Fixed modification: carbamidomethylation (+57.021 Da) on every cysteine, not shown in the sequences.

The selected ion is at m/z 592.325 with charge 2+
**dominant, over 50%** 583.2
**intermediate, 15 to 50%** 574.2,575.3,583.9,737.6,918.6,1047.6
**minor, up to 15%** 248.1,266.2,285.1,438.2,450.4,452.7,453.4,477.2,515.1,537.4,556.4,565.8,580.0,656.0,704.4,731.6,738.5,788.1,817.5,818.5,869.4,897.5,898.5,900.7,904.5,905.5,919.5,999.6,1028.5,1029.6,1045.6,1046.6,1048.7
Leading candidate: K(+8.01)ETLENYIR(+10.01) (confidence 0.99)
Modifications: a heavy SILAC label on K1 and a heavy SILAC label on R9 | Formula: C39[13C]12H84N8[15N]6O17 | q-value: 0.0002 | Protein match: Ribonuclease Y (rny, A6QGI5) | Species: Staphylococcus aureus | Order taken from the database: N6-I8
Explained peaks:
- 266.2: b2
- 575.3: y4
- 583.2: parent-H2O++
- 704.4: y5
- 817.5: y6
- 818.5: y6 iso1
- 869.4: b7-NH3
- 900.7: y7-H2O
- 918.6: y7
- 919.5: y7 iso1
- 999.6: b8
- 1029.6: y8-H2O
- 1047.6: y8
- 1048.7: y8 iso1

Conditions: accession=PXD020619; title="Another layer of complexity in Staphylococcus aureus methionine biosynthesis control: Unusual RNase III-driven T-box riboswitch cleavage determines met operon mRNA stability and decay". The sample was sourced from Staphylococcus aureus subsp. aureus str. Newman. The sample: strain: Newman; material: cells; medium: chemically defined medium without methionine; treatment: methionine addition after methionine deprivation; dose: 10 mM methionine. The proteins had been digested by trypsin. Fragment masses are of low resolution, good to about 0.5 m/z.